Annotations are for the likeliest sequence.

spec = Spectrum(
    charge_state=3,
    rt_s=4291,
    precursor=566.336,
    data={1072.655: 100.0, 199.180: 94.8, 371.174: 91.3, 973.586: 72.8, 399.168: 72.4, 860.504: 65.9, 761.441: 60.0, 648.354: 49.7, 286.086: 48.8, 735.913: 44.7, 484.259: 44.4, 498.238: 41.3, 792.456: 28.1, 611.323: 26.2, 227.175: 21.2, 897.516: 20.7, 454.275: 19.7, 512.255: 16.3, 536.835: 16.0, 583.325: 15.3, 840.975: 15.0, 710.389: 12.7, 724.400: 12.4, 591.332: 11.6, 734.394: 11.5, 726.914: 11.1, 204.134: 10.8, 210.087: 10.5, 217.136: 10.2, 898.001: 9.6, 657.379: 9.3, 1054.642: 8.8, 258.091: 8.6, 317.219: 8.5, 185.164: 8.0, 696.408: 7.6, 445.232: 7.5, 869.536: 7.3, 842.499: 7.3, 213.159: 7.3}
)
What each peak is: {"y2 +GK": 204.13, "y3 +L": 317.22, "y4 +H": 454.28, "y5 +H": 591.33, "y6 +G": 648.35, "y7 +L": 761.44, "y8 +V": 860.50, "y9 +I": 973.59, "y10 +V": 1072.66, "y10++": 536.84, "y14++": 735.91, "y15++ +L": 792.46, "b2 +LL": 227.18, "b5 +GN(-nh3)M": 512.26, "b7 +IV": 724.40, "a2": 199.18, "a5": 484.26, "a7": 696.41, "internal IV-CO": 185.16, "internal IV": 213.16, "internal GN(-nh3)M": 286.09, "internal LGN(-nh3)M": 399.17, "internal LGHH": 445.23}
Sequences that fit:
- LLGN(-nh3)MIVIVLGHHLGK (confidence 70%)

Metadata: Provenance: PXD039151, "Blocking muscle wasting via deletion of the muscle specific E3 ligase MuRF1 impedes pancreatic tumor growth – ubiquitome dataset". Origin (species): Mus musculus. Conditions of this sample: material: tibialis anterior muscle (pooled); extract: diGly (K-ε-GG) ubiquitin remnant peptide enrichment. The digesting enzyme was trypsin. Spectra from Orbitrap Fusion Lumos, fragmentation method HCD.